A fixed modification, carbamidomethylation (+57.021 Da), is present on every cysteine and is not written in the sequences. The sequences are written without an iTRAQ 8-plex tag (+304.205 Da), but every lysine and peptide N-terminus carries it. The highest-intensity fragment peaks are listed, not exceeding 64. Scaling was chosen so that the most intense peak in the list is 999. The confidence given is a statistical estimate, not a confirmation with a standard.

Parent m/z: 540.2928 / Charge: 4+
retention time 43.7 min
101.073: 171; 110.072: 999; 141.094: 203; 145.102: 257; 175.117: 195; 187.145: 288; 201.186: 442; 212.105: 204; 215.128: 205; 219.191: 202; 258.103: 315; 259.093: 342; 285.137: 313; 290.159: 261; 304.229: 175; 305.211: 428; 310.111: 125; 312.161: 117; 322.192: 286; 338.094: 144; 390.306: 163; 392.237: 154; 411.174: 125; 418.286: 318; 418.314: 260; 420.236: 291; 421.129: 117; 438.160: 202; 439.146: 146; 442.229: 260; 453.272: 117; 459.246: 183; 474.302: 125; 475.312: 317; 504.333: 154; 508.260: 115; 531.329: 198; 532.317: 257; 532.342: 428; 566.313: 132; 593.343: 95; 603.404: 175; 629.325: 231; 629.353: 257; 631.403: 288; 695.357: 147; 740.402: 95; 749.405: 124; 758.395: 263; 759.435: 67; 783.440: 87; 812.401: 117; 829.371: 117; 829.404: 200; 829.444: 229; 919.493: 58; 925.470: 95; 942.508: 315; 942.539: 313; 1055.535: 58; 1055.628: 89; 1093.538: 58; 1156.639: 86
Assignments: 175.117 is y1 +R, 322.192 is y2 +F, 459.246 is y3 +H, 629.353 is y5 +GL, 758.395 is y6 +E, 829.444 is y7 +A, 942.508 is y8 +L, 1156.639 is y10 +TI, 475.312 is b2 +IG, 532.342 is b3 +G, 631.403 is b4 +V, 812.401 is y7-NH3, 390.306 is a1, 110.072 is immonium H, 305.211 is cleaved tag
Sequence: IGGVQQDTILAEGLHFR
Assignment confidence: 99%
Runners-up: -
Mods: only the fixed ones | Elemental formula: C89[13C]7H156N27[15N]O28 | Monoisotopic mass: 2157.1849 Da | Explained intensity: 34%

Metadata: The analysed material came from Rattus norvegicus. Cleaved with trypsin. Tandem mass spectra were obtained on TripleTOF 5600.